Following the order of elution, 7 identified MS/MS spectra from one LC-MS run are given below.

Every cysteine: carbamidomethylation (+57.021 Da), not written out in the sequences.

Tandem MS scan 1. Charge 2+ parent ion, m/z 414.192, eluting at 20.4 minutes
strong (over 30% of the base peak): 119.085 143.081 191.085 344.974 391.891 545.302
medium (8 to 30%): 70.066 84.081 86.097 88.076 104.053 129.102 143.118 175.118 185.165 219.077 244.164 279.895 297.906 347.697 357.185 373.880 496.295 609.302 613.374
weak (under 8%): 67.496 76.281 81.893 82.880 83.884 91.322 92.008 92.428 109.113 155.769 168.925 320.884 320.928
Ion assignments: y1 +R 175.12, y5 609.30, b2 +SM 219.08, y5-CH4SO 545.30, a2 191.09, immonium M 104.05
Proposed peptides: {"SMTSVM(+15.99)R": "probable, 85%"}
Formula: C31H58N10O12S2 | Theoretical neutral mass: 826.3677 Da | Explained intensity: 19% | Bond coverage: 2 of 6 | Order not shown by the fragments: S1-M2, T3-M6

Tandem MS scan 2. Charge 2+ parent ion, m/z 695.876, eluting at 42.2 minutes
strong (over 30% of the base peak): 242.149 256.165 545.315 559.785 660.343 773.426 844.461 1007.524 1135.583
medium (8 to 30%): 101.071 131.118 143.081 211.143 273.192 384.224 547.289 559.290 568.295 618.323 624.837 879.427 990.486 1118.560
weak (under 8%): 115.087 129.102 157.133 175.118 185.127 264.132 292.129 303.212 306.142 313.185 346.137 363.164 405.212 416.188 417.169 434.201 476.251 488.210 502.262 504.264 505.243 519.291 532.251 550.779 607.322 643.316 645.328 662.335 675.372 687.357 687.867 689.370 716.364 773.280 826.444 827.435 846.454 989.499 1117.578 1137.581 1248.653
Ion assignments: y2 +RK 303.21, y4 +QN 545.32, y5 +D 660.34, y6 +I 773.43, y7 +A 844.46, y8 +Y 1007.52, y8²⁺ 504.26, y9 +Q 1135.58, y9²⁺ 568.30, y10²⁺ +I 624.84, b2 +AA 143.08, b3 +I 256.17, b4 +Q 384.22, b5 +Y 547.29, b6 +A 618.32, y1-H2O 129.10, y5-NH3 643.32, y7-H2O 826.44, y7-NH3 827.44, y9-H2O 1117.58, y9-NH3 1118.56, y9-H2O²⁺ 559.29, y9-NH3²⁺ 559.79, a2 115.09, a5 519.29, prec-NH3²⁺ 687.36, int AI-CO 157.13, int AI 185.13, int IQ 242.15, int QY-CO 264.13, int QY 292.13, int AIQ 313.19, int QYA 363.16, int IQY 405.21, int AIQY 476.25, immonium Q 101.07
Proposed peptides: {"AAIQYAIDQNRK": "secure, 99%"}
Formula: C60H99N19O19 | Theoretical neutral mass: 1389.7365 Da | Explained intensity: 82% | Bond coverage: 8 of 11 | Order not shown by the fragments: Q9-N10, R11-K12

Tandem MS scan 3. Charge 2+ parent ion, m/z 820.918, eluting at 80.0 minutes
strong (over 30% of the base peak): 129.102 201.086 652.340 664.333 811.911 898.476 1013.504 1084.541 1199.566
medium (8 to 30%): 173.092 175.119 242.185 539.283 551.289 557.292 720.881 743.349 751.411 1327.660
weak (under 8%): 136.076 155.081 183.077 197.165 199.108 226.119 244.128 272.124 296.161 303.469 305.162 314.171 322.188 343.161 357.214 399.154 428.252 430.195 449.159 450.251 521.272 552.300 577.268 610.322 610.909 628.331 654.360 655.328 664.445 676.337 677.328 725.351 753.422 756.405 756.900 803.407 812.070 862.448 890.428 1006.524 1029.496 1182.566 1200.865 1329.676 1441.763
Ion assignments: y1 +R 175.12, y2 +F 322.19, y3 +Q 450.25, y4 +T 551.29, y5 +T 652.34, y6 +V 751.41, y7 +F 898.48, y8 +D 1013.50, y9 +A 1084.54, y10 +D 1199.57, y11 +K 1327.66, y11²⁺ 664.33, y12²⁺ +L 720.88, y13²⁺ +A 756.41, b2 +EA 201.09, b3 +L 314.17, b5 +KD 557.29, b6 +A 628.33, b7 +D 743.35, b8 +F 890.43, y2-NH3 305.16, y11-H2O²⁺ 655.33, b2-H2O 183.08, b3-H2O 296.16, b5-H2O 539.28, b6-H2O 610.32, b7-H2O 725.35, a2 173.09, prec-H2O²⁺ 811.91, int LK 242.19, int KD 244.13, int LKD 357.21, int ALKD 428.25, int KDAD 430.20, y13²⁺ 13C 756.90
Proposed peptides: {"EALKDADFVTTQFR": "secure, 99%"}
Formula: C73H113N19O24 | Theoretical neutral mass: 1639.8206 Da | Explained intensity: 77% | Bond coverage: 13 of 13 | Order not shown by the fragments: none

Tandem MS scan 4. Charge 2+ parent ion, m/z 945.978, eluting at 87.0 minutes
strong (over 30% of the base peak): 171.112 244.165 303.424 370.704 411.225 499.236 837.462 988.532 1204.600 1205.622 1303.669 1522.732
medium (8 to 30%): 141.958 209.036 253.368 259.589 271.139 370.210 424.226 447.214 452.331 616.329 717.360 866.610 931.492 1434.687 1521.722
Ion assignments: y2 +PK 244.17, y6 616.33, y10 988.53, y12 +DT 1204.60, y13 +V 1303.67, y14 +M 1434.69, y15 +S 1521.72, b2 +VA 171.11, b5 +AGA 370.21, int AAGA 271.14, y15 13C 1522.73
Proposed peptides: {"VAAGASMVDTSALTGESVPK": "probable, 90%"}
Formula: C79H135N21O30S | Theoretical neutral mass: 1889.9404 Da | Explained intensity: 47% | Bond coverage: 8 of 19 | Order not shown by the fragments: V1-A2, A3-A5, D9-T10, S11-T14, G15-V18, P19-K20

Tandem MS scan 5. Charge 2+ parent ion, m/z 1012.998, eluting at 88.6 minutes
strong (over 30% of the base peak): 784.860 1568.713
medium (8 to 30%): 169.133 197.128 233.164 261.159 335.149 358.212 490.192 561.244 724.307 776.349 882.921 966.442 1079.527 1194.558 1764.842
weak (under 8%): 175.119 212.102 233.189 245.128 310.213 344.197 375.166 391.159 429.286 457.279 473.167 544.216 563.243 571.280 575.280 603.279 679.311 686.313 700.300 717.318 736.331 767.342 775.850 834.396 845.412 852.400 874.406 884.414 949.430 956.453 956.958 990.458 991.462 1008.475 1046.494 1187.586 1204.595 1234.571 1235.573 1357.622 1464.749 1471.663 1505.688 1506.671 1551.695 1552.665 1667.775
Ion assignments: y1 +R 175.12, y2 +C 335.15, y4 +PE 561.24, y5 +Y 724.31, y6 +K 852.40, y7 +N 966.44, y8 +I 1079.53, y9 +D 1194.56, y10 +Y 1357.62, y10²⁺ 679.31, y11 +N 1471.66, y11²⁺ 736.33, y12 +P 1568.71, y12²⁺ 784.86, y13 +V 1667.78, y13²⁺ 834.40, y14 +P 1764.84, y14²⁺ 882.92, y15²⁺ +F 956.45, b2 +LF 261.16, b3 +P 358.21, b4 +V 457.28, b12 1464.75, y4-NH3 544.22, y12-NH3 1551.70, y12-H2O²⁺ 775.85, y12-NH3²⁺ 776.35, y14-NH3²⁺ 874.41, a2 233.16, a4 429.29, int PV-CO 169.13, int PV 197.13, int PN 212.10, int FP 245.13, int FPV 344.20, int PNY 375.17, int PNYD 490.19, int PNYDI 603.28, int PVPNYD 686.31, int PNYDIN 717.32, y15²⁺ 13C 956.96
Proposed peptides: {"LFPVPNYDINKYPECR": "secure, 99%"}
Formula: C93H137N23O26S | Theoretical neutral mass: 2023.9826 Da | Explained intensity: 91% | Bond coverage: 14 of 15 | Order not shown by the fragments: P13-E14

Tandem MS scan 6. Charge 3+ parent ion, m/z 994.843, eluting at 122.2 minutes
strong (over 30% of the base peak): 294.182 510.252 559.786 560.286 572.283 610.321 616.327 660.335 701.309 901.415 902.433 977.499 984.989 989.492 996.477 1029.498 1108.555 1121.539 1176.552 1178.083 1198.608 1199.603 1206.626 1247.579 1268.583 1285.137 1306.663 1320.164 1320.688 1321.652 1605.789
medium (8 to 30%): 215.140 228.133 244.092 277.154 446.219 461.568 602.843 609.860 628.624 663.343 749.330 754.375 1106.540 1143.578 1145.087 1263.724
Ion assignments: y2 +FK 294.18, y5 +EDY 701.31, y7 +SI 901.42, y8 +Q 1029.50, y9 +F 1176.55, y10 +A 1247.58, y19²⁺ 1121.54, y20²⁺ +L 1178.08, y23²⁺ +ANV 1320.16, b12 1263.72, b18²⁺ 977.50, y2-NH3 277.15, b6-H2O 610.32
Proposed peptides: {"ETIANVLGRPLVLDDEAFQSIEDYFK": "probable, 90%"}
Formula: C135H208N32O44 | Theoretical neutral mass: 2981.5022 Da | Explained intensity: 28% | Bond coverage: 10 of 25 | Order not shown by the fragments: E1-I3, A4-V6, G8-V12, L13-E16, S20-I21, E22-Y24, F25-K26

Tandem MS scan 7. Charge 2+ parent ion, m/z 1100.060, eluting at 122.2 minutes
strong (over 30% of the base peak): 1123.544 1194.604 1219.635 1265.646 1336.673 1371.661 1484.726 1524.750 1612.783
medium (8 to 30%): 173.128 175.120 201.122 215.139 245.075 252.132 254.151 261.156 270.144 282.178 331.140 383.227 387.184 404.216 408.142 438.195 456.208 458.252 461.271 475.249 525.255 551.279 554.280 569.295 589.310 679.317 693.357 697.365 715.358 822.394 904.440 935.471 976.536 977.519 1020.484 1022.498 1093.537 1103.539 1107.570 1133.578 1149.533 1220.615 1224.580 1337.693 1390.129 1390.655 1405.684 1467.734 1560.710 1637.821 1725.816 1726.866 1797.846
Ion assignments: y2 +NK 261.16, y4 +TV 461.27, y6 +TM 693.36, y7 +E 822.39, y8 +I 935.47, y10 +GM 1123.54, y11 +T 1224.58, y12 +F 1371.66, y13 +I 1484.73, y14 +Q 1612.78, b2 +TV 201.12, b4 +EG 387.18, b7 +SLQ 715.36, b11 1133.58, y13-NH3 1467.73, b5-H2O 456.21, b6-H2O 569.30, a2 173.13
Proposed peptides: {"TVEGSLQIFTGMIETMTVNK": "secure, 99%"}
Formula: C95H159N23O32S2 | Theoretical neutral mass: 2198.0963 Da | Explained intensity: 37% | Bond coverage: 13 of 19 | Order not shown by the fragments: T1-V2, E3-G4, S5-L6, T15-M16, T17-V18, N19-K20

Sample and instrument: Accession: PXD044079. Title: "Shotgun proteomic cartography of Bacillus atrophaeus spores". The sample is from Bacillus atrophaeus ATCC 9372. Shotgun proteomics was used to catalogue the proteome of Bacillus atrophaeus spores, a biological indicator used to test decontamination procedures. Four spore protein samples were analysed. Sample details: strain: ATCC 9372; material: spores; extract: SDS-PAGE single band, trypsin digest. The protease here was trypsin. Note that the instrument was Q Exactive HF.